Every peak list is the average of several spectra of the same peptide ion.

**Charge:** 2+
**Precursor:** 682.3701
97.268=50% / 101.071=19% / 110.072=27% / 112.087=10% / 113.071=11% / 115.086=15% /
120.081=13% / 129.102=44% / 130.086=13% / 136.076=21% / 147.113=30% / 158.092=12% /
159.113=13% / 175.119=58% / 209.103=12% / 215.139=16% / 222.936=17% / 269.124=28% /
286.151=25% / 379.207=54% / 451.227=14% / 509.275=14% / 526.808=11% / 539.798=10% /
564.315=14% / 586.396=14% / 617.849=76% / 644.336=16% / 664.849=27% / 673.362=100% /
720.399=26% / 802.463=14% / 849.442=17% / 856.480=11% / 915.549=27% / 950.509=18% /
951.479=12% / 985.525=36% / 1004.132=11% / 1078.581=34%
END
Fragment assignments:
* 175.119 = y1
* 379.207 = y3
* 720.399 = y6
* 849.442 = y7
* 950.509 = y8
* 1078.581 = y9
* 539.798 = y9++
* 617.849 = y10++
* 286.151 = b2
* 644.336 = b5
* 856.480 = b7
* 985.525 = b8
* 158.092 = y1-NH3
* 269.124 = b2-NH3
* 673.362 = parent-H2O++
* 112.087 = imm(R-NH3)
* 120.081 = imm(F)
Putative peptide: ERKTELVEGFR (firm, 99%)
Molecular formula: C59H98N18O19 | Theoretical neutral mass: 1362.7256 Da | Share of listed intensity explained: 55% | From protein: Amino-acid acetyltransferase (argA, P0A6C5)

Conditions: The sample was taken from Escherichia coli. Dissociation method: HCD.